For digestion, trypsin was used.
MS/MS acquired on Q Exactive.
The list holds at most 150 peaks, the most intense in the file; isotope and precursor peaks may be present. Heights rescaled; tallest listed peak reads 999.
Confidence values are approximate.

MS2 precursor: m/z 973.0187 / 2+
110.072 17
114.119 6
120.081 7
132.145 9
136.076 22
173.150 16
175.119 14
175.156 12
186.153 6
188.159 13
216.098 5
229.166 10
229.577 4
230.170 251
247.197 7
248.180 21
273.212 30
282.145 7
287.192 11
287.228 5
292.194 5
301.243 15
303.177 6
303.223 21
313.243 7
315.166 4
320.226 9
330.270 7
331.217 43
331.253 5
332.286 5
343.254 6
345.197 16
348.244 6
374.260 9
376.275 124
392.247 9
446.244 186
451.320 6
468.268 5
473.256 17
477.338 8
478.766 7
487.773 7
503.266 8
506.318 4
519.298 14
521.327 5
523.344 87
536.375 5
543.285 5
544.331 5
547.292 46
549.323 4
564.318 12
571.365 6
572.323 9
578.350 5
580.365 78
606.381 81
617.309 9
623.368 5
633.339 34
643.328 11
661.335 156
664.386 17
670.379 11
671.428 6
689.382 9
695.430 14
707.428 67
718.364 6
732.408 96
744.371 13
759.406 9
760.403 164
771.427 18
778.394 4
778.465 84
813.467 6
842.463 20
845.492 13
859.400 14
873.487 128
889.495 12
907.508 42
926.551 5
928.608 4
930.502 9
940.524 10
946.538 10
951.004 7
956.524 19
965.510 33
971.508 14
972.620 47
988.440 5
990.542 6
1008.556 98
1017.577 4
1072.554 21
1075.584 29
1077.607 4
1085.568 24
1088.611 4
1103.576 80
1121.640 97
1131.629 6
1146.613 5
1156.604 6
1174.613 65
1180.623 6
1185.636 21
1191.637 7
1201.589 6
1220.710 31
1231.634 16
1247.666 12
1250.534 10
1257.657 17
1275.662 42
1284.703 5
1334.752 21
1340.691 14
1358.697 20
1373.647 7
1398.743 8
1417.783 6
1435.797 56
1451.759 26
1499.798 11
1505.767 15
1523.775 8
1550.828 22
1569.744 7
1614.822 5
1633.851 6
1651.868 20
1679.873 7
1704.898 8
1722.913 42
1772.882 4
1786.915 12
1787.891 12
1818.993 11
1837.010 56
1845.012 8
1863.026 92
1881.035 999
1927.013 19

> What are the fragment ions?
{"376.28": "y1", "523.34": "y2", "670.38": "y3", "771.43": "y4", "842.46": "y5", "1072.55": "y7", "1185.64": "y8", "1284.70": "y9", "1398.74": "y10", "1499.80": "y11", "1614.82": "y12", "331.22": "b1", "446.24": "b2", "547.29": "b3", "661.34": "b4", "760.40": "b5", "873.49": "b6", "1103.58": "b8", "1174.61": "b9", "1275.66": "b10", "506.32": "y2-NH3", "606.38": "y3-CH4SO", "707.43": "y4-CH4SO", "778.47": "y5-CH4SO", "907.51": "y6-CH4SO", "1008.56": "y7-CH4SO", "1121.64": "y8-CH4SO", "1220.71": "y9-CH4SO", "1334.75": "y10-CH4SO", "1435.80": "y11-CH4SO", "1550.83": "y12-CH4SO", "643.33": "b4-H2O", "956.52": "b7-H2O", "1085.57": "b8-H2O", "1156.60": "b9-H2O", "1257.66": "b10-H2O", "1358.70": "b11-CH4SO", "1505.77": "b12-CH4SO", "303.22": "a1", "519.30": "a3", "633.34": "a4", "732.41": "a5", "845.49": "a6", "1075.58": "a8", "1146.61": "a9", "1247.67": "a10", "315.17": "internal TNV", "120.08": "Imm-F", "230.17": "tag ion"}

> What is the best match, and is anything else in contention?
#1 (tmt)-TDTNVLTEATM(ox)FK(tmt) (0.99)